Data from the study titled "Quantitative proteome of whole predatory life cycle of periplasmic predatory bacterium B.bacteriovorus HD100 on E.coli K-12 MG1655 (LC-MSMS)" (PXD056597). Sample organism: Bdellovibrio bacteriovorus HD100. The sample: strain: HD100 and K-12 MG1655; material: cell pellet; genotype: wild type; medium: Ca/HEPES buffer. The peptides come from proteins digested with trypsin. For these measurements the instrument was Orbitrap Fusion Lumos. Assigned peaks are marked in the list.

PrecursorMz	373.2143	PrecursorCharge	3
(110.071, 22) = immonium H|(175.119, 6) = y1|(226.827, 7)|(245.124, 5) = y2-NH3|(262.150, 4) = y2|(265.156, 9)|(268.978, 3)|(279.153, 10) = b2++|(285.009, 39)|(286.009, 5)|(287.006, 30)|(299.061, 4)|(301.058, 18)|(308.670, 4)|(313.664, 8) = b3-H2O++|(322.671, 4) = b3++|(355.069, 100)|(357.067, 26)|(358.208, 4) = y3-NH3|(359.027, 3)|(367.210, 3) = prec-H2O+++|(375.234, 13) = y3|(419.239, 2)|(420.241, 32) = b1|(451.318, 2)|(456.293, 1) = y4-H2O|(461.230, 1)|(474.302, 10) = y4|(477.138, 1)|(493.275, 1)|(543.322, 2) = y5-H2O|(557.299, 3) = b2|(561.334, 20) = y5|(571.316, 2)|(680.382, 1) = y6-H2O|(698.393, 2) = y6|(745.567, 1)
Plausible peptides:
  (tmtpro)-DHSVLSR - 99%
Mods: a TMTpro tag on the N-terminus | Mass error: -0.1 ppm | Share of listed intensity explained: 37% | Protein: Uncharacterized protein (Bd2680, Q6MJT8) | Measured neutral mass: 1116.621 Da | Residues the ladder does not order: none